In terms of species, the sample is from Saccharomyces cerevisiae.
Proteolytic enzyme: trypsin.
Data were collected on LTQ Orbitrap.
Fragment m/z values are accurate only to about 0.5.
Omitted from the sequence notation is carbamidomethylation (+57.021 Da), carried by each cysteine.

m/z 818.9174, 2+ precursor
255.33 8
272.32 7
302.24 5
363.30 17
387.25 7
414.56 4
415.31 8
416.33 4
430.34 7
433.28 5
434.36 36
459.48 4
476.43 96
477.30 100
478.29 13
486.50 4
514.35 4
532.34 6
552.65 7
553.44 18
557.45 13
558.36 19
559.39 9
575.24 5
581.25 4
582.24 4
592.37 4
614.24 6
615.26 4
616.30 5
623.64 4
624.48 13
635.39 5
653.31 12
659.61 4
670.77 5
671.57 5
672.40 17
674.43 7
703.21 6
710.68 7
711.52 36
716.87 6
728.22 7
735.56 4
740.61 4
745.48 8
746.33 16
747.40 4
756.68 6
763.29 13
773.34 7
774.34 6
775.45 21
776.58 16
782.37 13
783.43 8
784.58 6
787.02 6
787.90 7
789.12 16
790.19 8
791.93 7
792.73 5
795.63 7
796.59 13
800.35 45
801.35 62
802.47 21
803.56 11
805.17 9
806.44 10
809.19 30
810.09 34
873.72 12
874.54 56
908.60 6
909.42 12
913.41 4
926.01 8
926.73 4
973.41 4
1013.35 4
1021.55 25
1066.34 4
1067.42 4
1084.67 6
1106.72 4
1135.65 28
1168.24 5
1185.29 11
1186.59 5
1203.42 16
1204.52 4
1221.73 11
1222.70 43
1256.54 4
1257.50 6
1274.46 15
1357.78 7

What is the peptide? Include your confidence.
VSDISNFYSALATSR[Label:13C(6)] (prob. 99%)

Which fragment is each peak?
874.54 = y8; 1222.70 = y11; 711.52 = y7; 810.09 = precursor-H2O²⁺; 1135.65 = y10; 1021.55 = y9; 553.44 = y5; 746.33 = b7-NH3; 624.48 = y6; 763.29 = b7; 909.42 = b8-NH3; 415.31 = b4; 745.48 = b7-H2O; 387.25 = a4; 1084.67 = b10; 616.30 = b6; 302.24 = b3; 747.40 = b7-NH3 13C

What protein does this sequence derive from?
E3 ubiquitin-protein ligase TOM1 (TOM1, Q03280), residues 1444 to 1458.

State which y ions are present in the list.
y5, y6, y7, y8, y9, y10 and y11.

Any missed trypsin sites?
No.

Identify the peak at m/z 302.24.
m/z 302.24: b3, the first 3 residues (VSD), charge 1+.